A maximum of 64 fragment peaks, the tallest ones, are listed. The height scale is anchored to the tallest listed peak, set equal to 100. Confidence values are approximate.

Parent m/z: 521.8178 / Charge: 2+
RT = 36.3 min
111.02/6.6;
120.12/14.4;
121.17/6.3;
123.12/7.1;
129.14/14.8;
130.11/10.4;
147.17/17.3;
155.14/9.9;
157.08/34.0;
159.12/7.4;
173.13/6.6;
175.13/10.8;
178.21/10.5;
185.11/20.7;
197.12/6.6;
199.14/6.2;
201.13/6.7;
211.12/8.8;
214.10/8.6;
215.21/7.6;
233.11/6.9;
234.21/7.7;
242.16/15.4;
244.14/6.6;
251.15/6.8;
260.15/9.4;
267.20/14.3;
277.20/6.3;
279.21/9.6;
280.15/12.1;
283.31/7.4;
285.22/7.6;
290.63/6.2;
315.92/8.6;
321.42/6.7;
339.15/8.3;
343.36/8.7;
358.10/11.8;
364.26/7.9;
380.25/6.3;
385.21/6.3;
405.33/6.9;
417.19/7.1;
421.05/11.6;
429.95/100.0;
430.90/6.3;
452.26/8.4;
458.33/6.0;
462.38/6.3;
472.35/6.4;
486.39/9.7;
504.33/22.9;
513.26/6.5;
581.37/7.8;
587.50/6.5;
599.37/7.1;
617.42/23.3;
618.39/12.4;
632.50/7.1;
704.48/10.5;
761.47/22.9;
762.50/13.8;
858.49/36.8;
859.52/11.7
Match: AIPGSPLFLK, probability 99%
Modifications: none
Molecular formula: C51H83N11O12
Error: -1.2 ppm
Intensity explained: 49%
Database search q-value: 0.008
Source protein: Acetylglutamate kinase (argB, P57157)
Location: 124-133
Neutral mass: 1041.621 Da
Order not fixed by the main ion series: P6-F8
Assigned peaks: 147.17 (y1 +K), 260.15 (y2 +L), 617.42 (y5 +PLF), 704.48 (y6 +S), 761.47 (y7 +G), 858.49 (y8 +P), 429.95 (y8^2), 486.39 (y9^2 +I), 185.11 (b2 +AI), 339.15 (b4 +PG), 129.14 (y1-H2O), 242.16 (y2-H2O), 599.37 (y5-H2O), 157.08 (a2), 120.12 (imm(F)), 762.50 (y7 M+1), 859.52 (y8 M+1)

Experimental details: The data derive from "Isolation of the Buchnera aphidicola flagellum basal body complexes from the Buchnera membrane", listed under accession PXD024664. Sample from Buchnera aphidicola str. APS (Acyrthosiphon pisum). Tests a procedure to isolate flagellum basal body complexes from the membrane of the aphid endosymbiont Buchnera aphidicola. Samples were taken at five successive purification steps (lysate, pH 10, first spin, third spin, final pellet) and analysed by proteomics to follow the enrichment of flagellum-related proteins. Sample conditions: strain: APS (symbiont of Acyrthosiphon pisum); material: Buchnera cells isolated from pea aphids; host: Acyrthosiphon pisum line LSR1, 4th instar. The digest was prepared with trypsin. Data were collected on Orbitrap Fusion. Fragment m/z values are accurate only to about 0.5.